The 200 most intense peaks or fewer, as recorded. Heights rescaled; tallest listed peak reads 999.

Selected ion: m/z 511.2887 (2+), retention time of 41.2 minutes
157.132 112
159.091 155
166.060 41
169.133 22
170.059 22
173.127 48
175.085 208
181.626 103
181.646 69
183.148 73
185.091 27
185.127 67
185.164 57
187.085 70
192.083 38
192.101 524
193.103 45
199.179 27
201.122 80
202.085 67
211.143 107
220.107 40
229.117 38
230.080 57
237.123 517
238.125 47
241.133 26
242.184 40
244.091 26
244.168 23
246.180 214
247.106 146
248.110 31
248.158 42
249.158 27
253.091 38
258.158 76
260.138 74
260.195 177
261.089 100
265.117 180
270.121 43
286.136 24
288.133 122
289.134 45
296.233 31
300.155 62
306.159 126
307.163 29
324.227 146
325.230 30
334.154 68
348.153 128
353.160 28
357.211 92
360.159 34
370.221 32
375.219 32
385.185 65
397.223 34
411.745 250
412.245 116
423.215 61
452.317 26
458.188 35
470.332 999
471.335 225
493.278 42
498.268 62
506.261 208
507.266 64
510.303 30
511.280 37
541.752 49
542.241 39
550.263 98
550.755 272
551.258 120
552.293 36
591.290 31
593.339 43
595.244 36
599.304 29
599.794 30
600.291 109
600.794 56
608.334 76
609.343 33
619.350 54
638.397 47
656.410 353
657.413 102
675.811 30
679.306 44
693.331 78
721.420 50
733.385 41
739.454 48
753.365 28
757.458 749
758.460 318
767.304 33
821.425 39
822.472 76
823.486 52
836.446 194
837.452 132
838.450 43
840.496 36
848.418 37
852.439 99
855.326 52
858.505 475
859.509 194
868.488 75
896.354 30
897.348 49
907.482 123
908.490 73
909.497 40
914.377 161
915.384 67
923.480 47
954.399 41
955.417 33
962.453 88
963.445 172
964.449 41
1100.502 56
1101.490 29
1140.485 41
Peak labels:
ion	m/z
y4	470.332
y6	757.458
a2	237.123
y7	858.505
y5	656.410
y6 isotope	758.460
y4 isotope	471.335
y7 isotope	859.509
b2	265.117
y2	260.195
immonium W	159.091
b2-H2O	247.106
int PII	324.227
b3-H2O	348.153
y5 isotope	657.413
int TWP	385.185
int TWPI	498.268
y6-H2O	739.454
a2 isotope	238.125
y2-H2O	242.184
y7-H2O	840.496
int WPI	397.223
b2-H2O isotope	248.110
int WPII	510.303
int PII isotope	325.230
Peptide: YTTWPIIK (99%)
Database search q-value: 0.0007; Protein match: Periplasmic acid trehalase ATH1 (ATH1, P48016); Species: Saccharomyces cerevisiae; Measured neutral mass: 1020.563 Da; Residues whose order the peaks leave open: P5-I6, I7-K8
Likely co-fragmented peptide: LADIFNVTK, charge 2, m/z 510.79; its peaks: b2 185.127, y2 248.158, b3 300.155, y5 608.334, y6 721.420, y7 836.446, y8 907.482

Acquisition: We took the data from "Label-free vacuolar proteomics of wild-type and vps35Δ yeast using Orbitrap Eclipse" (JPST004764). Taxonomy: Saccharomyces cerevisiae. Experimental condition: strain: BY4741; material: isolated vacuoles; genotype: vps35 deletion; time: stationary phase. Cleaved with trypsin. The measurements used Orbitrap Eclipse as the mass spectrometer and HCD for fragmentation.